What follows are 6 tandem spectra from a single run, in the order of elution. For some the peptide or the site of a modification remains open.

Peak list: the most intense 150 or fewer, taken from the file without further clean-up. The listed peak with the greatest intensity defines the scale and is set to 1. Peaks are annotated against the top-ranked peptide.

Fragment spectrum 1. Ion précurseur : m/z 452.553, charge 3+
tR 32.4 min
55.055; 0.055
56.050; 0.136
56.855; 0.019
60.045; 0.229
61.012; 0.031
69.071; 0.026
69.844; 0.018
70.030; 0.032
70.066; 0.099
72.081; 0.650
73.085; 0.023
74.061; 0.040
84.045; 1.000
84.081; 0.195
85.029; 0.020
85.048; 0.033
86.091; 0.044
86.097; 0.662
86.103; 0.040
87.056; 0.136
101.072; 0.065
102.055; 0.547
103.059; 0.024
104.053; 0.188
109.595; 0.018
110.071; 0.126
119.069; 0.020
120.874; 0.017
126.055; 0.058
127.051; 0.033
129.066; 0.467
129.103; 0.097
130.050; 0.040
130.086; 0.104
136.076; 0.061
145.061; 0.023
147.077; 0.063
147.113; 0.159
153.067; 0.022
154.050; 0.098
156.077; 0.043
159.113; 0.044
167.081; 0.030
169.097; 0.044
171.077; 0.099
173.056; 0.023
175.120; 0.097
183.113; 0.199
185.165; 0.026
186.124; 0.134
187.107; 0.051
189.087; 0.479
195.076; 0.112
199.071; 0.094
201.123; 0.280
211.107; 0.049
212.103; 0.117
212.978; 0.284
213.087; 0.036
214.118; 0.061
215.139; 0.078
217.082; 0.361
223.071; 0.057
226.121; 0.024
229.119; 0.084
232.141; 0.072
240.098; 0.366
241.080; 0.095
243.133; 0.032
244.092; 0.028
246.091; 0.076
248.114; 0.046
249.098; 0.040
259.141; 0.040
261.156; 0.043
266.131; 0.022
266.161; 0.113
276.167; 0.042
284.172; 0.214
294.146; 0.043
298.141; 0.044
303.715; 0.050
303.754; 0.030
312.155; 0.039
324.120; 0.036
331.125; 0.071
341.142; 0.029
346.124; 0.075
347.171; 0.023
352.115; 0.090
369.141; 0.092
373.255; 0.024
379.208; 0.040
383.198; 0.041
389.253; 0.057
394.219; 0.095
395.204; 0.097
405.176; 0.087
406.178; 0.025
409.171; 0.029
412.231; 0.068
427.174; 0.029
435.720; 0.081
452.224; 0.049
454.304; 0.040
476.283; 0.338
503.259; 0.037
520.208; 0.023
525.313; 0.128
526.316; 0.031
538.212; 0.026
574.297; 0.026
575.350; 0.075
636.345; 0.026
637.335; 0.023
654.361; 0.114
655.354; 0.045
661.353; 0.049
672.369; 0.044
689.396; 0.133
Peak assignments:
y_1 147.11
y_1^2+ 74.06
y_2 284.17
y_3 412.23
y_4 525.31
y_5 654.36
y_7^2+ 435.72
y_1-H2O 129.10
y_1-NH3 130.09
y_2-H2O 266.16
y_3-H2O 394.22
y_3-NH3 395.20
y_5-H2O 636.35
y_5-NH3 637.34
y_6-H2O^2+ 383.20
b_2-H2O 240.10
b_2-NH3 241.08
b_3-H2O 369.14
a_1 102.06
SEE internal 346.12
IQH internal 379.21
immonium S 60.05
immonium V 72.08
immonium E-H2O 84.05
immonium K-NH3 84.08
immonium L/I 86.10
immonium Q 101.07
immonium H 110.07
immonium V M+1 73.09
immonium E-H2O M+1 85.05
a_1 M+1 103.06
y_4 M+1 526.32
Peptide: EQEVSEEIQHK, almost certain, 99%
Share of listed intensity explained: 46%
Species: Fructobacillus tropaeoli

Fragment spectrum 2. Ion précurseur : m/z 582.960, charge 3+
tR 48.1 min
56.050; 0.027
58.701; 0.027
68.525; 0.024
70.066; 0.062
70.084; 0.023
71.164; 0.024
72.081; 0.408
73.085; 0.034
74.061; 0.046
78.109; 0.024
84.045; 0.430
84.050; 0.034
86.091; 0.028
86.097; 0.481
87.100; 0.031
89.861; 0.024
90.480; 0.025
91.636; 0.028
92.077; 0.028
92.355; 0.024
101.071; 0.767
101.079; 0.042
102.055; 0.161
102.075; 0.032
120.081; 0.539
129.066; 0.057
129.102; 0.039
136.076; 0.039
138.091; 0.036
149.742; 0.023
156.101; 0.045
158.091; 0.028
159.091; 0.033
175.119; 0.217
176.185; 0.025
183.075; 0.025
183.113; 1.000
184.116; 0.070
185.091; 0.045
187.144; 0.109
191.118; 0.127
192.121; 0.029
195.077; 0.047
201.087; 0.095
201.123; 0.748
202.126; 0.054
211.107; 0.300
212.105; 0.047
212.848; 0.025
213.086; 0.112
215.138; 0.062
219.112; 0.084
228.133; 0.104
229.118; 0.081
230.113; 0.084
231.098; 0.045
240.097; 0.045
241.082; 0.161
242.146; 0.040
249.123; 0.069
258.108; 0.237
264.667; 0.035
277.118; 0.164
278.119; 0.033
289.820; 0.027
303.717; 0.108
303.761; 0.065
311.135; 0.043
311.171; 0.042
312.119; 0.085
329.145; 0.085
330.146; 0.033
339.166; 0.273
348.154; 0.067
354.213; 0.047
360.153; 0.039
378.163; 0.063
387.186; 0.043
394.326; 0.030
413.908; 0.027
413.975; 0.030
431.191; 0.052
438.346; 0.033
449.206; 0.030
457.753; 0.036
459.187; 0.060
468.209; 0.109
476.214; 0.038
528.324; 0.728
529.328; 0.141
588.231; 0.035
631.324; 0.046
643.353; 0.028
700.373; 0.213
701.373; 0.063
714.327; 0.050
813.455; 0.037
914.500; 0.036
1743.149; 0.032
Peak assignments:
y_1 175.12
y_4 528.32
y_4^2+ 264.67
y_5 643.35
y_6 700.37
y_7 813.46
y_8 914.50
y_8^2+ 457.75
y_11^2+ 631.32
b_2 229.12
y_1-NH3 158.09
b_2-H2O 211.11
b_3-H2O 339.17
b_4-H2O 468.21
a_1 102.06
a_2 201.12
EA-H2O internal 183.08
DP-CO internal 185.09
TL-CO internal 187.14
AF-CO internal 191.12
EA internal 201.09
DP internal 213.09
TL internal 215.14
AF internal 219.11
VQ internal 228.13
QE-CO internal 230.11
ET internal 231.10
QE-H2O internal 240.10
FE-CO internal 249.12
QE internal 258.11
FE internal 277.12
QEA-H2O internal 311.14
QEA internal 329.15
EAF-H2O internal 330.15
EAF internal 348.15
PQK internal 354.21
FET-H2O internal 360.15
FET internal 378.16
TLGD internal 387.19
QEAF internal 476.21
immonium P 70.07
immonium V 72.08
immonium T 74.06
immonium E-H2O 84.05
immonium L/I 86.10
immonium Q 101.07
immonium F 120.08
immonium V M+1 73.09
immonium L/I M+1 87.10
immonium Q M+1 102.08
AF-CO internal M+1 192.12
a_2 M+1 202.13
FE internal M+1 278.12
y_4 M+1 529.33
y_6 M+1 701.37
Peptide: EVQEAFETLGDPQKR, almost certain, 99%
Share of listed intensity explained: 74%

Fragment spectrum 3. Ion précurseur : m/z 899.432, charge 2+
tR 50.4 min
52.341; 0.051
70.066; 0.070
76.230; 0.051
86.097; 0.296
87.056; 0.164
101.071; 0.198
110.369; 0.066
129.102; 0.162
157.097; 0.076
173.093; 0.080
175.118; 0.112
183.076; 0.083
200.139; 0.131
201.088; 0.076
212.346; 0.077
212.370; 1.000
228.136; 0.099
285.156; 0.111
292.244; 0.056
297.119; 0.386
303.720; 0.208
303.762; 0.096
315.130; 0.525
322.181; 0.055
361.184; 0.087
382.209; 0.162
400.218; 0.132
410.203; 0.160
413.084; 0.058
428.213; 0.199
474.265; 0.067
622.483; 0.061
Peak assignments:
y_1 175.12
y_3 361.18
y_4 474.27
b_2 201.09
b_3 315.13
b_4 428.21
b_2-H2O 183.08
b_3-H2O 297.12
b_4-H2O 410.20
a_2 173.09
a_4 400.22
NL-CO internal 200.14
NL internal 228.14
immonium P 70.07
immonium L/I 86.10
immonium N 87.06
immonium Q 101.07
Peptide: EANLQPGEEDQLLADR, highly likely, 90%
Share of listed intensity explained: 56%

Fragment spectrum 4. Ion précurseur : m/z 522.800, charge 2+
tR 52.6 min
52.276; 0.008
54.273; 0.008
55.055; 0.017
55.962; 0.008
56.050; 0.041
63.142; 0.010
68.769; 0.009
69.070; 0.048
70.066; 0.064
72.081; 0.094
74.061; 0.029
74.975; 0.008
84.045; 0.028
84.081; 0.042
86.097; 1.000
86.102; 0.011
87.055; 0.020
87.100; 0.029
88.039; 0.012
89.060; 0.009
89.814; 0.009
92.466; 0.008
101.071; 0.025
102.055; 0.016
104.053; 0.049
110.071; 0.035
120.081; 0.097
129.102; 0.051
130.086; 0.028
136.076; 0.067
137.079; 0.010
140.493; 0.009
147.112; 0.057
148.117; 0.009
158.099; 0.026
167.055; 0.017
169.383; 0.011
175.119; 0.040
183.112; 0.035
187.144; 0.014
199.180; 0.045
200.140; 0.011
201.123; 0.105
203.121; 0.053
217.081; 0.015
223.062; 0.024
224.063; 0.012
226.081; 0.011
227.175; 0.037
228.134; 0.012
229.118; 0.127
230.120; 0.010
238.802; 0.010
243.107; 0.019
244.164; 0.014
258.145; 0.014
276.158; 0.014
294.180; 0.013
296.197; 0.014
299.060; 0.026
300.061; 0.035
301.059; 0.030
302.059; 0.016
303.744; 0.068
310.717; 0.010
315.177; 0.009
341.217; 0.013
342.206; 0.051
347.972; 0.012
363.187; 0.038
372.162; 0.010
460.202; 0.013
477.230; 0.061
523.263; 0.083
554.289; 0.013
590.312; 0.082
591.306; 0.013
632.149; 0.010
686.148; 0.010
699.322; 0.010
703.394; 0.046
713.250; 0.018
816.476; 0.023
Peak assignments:
y_1 147.11
y_2 276.16
y_3 363.19
y_4 477.23
y_5 590.31
y_6 703.39
y_7 816.48
b_2 229.12
b_3 342.21
y_1-H2O 129.10
y_1-NH3 130.09
y_2-H2O 258.15
y_4-NH3 460.20
a_2 201.12
IL-CO internal 199.18
LN-CO internal 200.14
SE internal 217.08
IL internal 227.18
LN internal 228.13
LLN internal 341.22
immonium E-H2O 84.05
immonium K-NH3 84.08
immonium L/I 86.10
immonium N 87.06
immonium D 88.04
immonium E 102.06
immonium L/I M+1 87.10
y_1 M+1 148.12
b_2 M+1 230.12
Peptide: IDILLNSEK, almost certain, 99%
Share of listed intensity explained: 60%
Species: Fructobacillus tropaeoli

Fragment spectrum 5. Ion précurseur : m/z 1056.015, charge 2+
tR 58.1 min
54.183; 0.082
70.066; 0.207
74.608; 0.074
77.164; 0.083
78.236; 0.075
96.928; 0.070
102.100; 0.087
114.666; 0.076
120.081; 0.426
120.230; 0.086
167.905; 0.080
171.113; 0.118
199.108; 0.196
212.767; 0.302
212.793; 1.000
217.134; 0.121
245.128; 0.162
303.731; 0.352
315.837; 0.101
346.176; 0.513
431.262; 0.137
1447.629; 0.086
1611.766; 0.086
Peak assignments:
b_2 199.11
b_3 346.18
a_2 171.11
immonium P 70.07
immonium F 120.08
Peptide: TPFIGNQVSYNMLNQEQK, about even, 60%

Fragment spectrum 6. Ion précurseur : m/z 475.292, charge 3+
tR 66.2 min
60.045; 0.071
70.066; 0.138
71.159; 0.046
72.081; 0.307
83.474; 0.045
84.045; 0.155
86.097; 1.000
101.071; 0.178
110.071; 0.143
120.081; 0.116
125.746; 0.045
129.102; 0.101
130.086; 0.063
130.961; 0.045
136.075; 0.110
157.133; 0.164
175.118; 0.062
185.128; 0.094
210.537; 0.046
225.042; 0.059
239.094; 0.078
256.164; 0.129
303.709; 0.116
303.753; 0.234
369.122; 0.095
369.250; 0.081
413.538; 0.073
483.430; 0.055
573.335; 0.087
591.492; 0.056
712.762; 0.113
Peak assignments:
y_5 573.34
b_2 185.13
b_3 256.16
b_4 369.25
y_1-H2O 129.10
y_1-NH3 130.09
a_2 157.13
immonium V 72.08
immonium Q-NH3 84.05
immonium L/I 86.10
immonium Q 101.07
Peptide: LAALVQAALAQVQK, highly likely, 90%
Share of listed intensity explained: 57%
Species: Fructobacillus tropaeoli

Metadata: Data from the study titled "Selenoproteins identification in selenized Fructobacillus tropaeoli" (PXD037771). The sample was obtained from Fructobacillus tropaeoli. The sample: strain: CRL 2034; material: cell-free extract; medium: MRSf; time: 24 h growth; extract: size-exclusion chromatography selenium peak fraction, trypsin digest. Digestion was done with trypsin. Which instrument and fragmentation? Q Exactive HF and HCD.